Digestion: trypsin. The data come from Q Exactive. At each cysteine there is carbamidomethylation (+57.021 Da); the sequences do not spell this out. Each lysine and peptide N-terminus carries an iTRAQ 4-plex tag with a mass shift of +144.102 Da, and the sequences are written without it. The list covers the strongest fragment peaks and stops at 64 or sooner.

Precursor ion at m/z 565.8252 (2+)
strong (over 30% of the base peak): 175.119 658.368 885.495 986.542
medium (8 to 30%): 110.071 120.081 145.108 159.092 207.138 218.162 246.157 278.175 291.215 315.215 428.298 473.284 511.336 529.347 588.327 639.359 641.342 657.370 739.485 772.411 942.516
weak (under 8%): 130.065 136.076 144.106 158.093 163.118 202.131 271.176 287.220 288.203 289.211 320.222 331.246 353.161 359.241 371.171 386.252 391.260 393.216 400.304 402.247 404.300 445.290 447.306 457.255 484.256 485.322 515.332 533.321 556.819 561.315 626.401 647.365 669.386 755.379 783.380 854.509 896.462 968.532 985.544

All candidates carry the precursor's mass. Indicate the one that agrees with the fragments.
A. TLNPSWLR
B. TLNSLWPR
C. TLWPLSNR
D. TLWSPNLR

A. Matched b and y fragment ions: 10 for A, 7 for B, 5 for C and 7 for D.

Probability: 99%
Marked peaks: intact tag at 145.108; y1-NH3+ at 158.093; immonium W at 159.092; y1+ at 175.119; a1+ at 218.162; b1+ at 246.157; y2-NH3+ at 271.176; y2+ at 288.203; a2+ at 331.246; internal-PSW-H2O at 353.161; b2+ at 359.241; internal-PSW at 371.171; a3+ at 445.290; y3-NH3+ at 457.255; b3+ at 473.284; internal-PSWL at 484.256; prec-H2O++ at 556.819; y4+ at 561.315; b5-H2O+ at 639.359; y5-NH3+ at 641.342; b5+ at 657.370; y5+ at 658.368; y6-NH3+ at 755.379; y6+ at 772.411; y7+ at 885.495